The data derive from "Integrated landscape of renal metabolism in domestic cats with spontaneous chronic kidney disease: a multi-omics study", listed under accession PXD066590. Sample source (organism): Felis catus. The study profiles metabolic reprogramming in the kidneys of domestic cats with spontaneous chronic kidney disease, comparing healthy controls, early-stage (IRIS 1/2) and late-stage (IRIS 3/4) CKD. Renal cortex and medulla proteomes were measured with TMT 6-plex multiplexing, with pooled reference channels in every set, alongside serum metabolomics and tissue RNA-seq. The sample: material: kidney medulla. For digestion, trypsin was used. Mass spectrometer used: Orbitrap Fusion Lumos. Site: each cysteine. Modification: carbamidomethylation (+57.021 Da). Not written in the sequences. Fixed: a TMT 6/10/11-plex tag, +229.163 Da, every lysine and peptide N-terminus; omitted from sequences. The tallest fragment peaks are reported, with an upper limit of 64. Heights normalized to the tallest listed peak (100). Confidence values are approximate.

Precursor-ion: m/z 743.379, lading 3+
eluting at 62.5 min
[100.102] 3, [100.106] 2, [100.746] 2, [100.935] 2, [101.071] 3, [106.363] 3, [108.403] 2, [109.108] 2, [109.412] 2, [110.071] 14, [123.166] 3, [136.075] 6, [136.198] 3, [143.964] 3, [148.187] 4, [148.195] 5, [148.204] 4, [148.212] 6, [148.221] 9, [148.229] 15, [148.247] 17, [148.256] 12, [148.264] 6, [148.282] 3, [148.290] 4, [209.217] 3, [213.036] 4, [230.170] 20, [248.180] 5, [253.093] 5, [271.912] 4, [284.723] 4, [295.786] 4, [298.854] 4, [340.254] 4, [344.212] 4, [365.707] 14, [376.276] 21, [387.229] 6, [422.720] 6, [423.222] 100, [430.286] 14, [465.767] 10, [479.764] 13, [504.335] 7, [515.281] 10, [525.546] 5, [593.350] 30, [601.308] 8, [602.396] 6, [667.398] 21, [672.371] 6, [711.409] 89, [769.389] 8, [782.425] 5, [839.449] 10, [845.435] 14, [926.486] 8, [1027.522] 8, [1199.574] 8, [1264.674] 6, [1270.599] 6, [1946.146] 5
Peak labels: 376.276 -> y1 +K; 504.335 -> y2 +Q; 667.398 -> y3 +Y; 782.425 -> y4 +D; 839.449 -> y5 +G; 926.486 -> y6 +S; 1027.522 -> y7 +T; 1199.574 -> y9 +GD; 430.286 -> b2 +SL; 593.350 -> b3 +Y; 365.707 -> b4++ +H; 845.435 -> b5 +D; 423.222 -> b5++; 479.764 -> b6++ +I; 515.281 -> b7++ +A; 601.308 -> b9++ +GD; 253.093 -> HD internal; 101.071 -> imm. Q; 110.071 -> imm. H; 136.075 -> imm. Y; 230.170 -> intact tag
Proposed peptides:
* SLYHDIAGDTSGDYQK, probability 0.99
Chemical formula: C92[13C]8H152N22[15N]2O33 | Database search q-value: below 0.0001 | Protein's organism: Felis catus | Stretches of unproven order: S1-L2, G8-D9